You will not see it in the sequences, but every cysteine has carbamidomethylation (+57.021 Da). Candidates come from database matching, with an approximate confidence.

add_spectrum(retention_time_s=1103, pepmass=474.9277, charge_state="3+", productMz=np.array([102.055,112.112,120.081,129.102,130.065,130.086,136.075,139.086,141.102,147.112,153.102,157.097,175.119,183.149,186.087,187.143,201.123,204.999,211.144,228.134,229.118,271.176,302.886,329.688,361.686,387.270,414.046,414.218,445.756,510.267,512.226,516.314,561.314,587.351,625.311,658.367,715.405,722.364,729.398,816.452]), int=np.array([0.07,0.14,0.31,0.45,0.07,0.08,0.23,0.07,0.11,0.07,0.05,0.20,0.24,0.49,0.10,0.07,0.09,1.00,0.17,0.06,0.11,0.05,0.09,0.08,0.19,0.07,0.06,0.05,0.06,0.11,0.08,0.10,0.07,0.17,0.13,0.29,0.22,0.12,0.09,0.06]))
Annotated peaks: a_2 183.149, y_1 175.119, y_6 715.405, b_2 211.144, y_5 587.351, b_5 510.267, y_4 516.314, imm(E) 102.055, y_3 387.270, y_7 816.452, y_2-NH3 271.176
Candidate peptides:
1. (+26)-ALGQNPTQAEVLR [likely, 80%]
2. something unlisted [long shot, 20%]
Neutral mass: 1421.761 Da

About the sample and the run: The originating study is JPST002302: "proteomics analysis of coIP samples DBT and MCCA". Sample origin: Mus musculus. Sample details: genotype: wild type; treatment: IgG control pull-down. The proteins underwent trypsin digestion. Data were collected with HCD fragmentation on Q Exactive.